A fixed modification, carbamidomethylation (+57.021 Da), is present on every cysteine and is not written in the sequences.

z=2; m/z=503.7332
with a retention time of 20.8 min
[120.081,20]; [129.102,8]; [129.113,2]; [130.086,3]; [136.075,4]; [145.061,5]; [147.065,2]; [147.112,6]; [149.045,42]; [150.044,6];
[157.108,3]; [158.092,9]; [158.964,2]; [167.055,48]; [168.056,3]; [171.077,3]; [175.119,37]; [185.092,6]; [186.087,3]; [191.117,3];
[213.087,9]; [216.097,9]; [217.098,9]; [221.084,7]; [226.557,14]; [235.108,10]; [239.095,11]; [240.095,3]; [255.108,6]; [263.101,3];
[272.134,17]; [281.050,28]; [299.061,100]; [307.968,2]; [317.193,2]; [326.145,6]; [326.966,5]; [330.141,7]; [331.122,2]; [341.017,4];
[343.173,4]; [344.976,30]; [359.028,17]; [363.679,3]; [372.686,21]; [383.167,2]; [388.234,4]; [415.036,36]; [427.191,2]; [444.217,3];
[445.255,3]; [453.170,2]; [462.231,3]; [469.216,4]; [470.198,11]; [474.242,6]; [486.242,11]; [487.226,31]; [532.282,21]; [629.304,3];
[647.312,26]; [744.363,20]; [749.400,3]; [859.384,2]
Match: FDPDSGNVR (confidence 99%)
Share of listed intensity explained: 25% | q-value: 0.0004 | Residues whose order the peaks leave open: N7-V8
Peaks accounted for: 120.08 [immonium F]; 129.11 [immonium R]; 157.11 [y1-H2O]; 158.09 [y1-NH3]; 175.12 [y1]; 235.11 [a2]; 263.10 [b2]; 363.68 [y7-H2O²⁺]; 372.69 [y7²⁺]; 388.23 [y3]; 445.26 [y4]; 532.28 [y5]; 629.30 [y6-H2O]; 647.31 [y6]; 744.36 [y7]; 859.38 [y8]

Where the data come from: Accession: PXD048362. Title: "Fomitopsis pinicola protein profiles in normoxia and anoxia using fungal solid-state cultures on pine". The sample analysed here came from Fomitopsis pinicola. Protease used: trypsin. Spectra were acquired on Orbitrap Exploris 480.